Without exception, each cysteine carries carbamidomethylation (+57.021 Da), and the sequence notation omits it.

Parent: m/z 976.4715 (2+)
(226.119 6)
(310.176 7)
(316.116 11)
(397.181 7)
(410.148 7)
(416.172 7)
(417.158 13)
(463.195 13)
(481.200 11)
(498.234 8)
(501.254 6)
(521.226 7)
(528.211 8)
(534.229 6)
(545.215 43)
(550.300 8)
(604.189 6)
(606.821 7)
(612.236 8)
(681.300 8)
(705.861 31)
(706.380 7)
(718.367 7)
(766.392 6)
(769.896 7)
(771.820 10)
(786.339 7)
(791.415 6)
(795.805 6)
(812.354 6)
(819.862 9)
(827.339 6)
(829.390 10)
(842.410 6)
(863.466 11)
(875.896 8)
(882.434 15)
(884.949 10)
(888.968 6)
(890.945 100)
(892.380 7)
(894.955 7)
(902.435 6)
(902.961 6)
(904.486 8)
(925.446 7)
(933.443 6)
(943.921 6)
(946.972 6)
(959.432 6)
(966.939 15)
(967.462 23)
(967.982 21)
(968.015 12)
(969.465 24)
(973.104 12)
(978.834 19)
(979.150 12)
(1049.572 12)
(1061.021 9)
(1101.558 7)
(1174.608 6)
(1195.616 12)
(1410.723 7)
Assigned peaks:
766.39  y6
1195.62  y10
842.41  y14++
890.95  y15++
397.18  b4
498.23  b5
882.43  y15-NH3++
481.20  b5-NH3
612.24  b6-NH3
827.34  b8-NH3
967.46  parent-H2O++
Best match: GNPQTMQSLTQYDDIIK
Confidence: 90%
Monoisotopic mass: 1950.9357 Da | Intensity explained: 28% | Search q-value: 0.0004 | Precursor neutral mass: 1950.928 Da | Order not fixed by the main ion series: G1-N2, M6-Q7, S8-Q11, Y12-K17

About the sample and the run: The biological source of the sample is Flavobacterium sp. F52. Sample details: material: whole cells; medium: minimal A medium with glucose. Peptides were generated by digestion with trypsin. The mass spectrometer used for acquisition was Orbitrap Fusion.